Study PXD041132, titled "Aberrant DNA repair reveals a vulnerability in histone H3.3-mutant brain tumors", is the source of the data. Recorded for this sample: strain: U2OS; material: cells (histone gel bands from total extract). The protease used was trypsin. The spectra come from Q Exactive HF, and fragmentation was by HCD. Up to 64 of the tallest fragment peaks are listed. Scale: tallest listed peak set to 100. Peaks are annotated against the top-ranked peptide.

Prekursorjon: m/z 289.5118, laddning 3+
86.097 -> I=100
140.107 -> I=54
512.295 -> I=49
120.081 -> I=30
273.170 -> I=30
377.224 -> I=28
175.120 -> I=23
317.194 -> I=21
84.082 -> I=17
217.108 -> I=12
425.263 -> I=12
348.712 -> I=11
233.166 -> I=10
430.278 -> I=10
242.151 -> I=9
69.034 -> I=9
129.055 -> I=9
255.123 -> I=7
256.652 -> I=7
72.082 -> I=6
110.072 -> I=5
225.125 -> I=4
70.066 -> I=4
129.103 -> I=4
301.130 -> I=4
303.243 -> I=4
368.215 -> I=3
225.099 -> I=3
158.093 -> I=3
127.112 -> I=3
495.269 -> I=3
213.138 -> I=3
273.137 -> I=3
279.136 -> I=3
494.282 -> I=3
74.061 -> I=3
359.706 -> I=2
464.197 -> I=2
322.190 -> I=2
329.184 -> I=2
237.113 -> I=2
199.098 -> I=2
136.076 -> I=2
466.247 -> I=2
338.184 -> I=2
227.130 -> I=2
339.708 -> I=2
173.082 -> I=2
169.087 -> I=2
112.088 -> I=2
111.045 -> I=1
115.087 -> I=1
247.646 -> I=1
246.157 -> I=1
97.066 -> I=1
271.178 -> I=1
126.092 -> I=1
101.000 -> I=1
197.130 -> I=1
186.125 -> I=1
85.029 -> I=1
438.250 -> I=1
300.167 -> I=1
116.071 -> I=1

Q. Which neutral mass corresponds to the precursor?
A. Multiplying (m/z − 1.00728) by 3 gives a neutral mass of 865.514 Da.

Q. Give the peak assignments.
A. 175.120: y(1) +R | 425.263: y(3) +HI | 213.138: y(3)^2 | 512.295: y(4) +S | 256.652: y(4)^2 | 348.712: y(5)^2 +K[Propionyl] | 377.224: y(6)^2 +G | 158.093: y(1)-NH3 | 271.178: y(2)-NH3 | 494.282: y(4)-H2O | 495.269: y(4)-NH3 | 247.646: y(4)-H2O^2 | 339.708: y(5)-H2O^2 | 368.215: y(6)-H2O^2 | 225.099: int(SH) | 242.151: int(GK[Propionyl]) | 329.184: int(GK[Propionyl]S) | 338.184: int(SHI) | 86.097: imm(L/I) | 110.072: imm(H) | 112.088: imm(R-NH3)

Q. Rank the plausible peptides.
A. LGK[Propionyl]SHIR, probable; LGK[Propionyl]SHLR, unlikely
I/L variants: identical fragment masses.

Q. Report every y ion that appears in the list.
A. y1, y3, y4, y5 and y6.

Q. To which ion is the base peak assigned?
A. The ion imm(L/I) accounts for m/z 86.097: the immonium ion of leucine or isoleucine.

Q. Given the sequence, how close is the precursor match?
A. The mass error is +0.2 ppm, as the calculated m/z is 289.5117.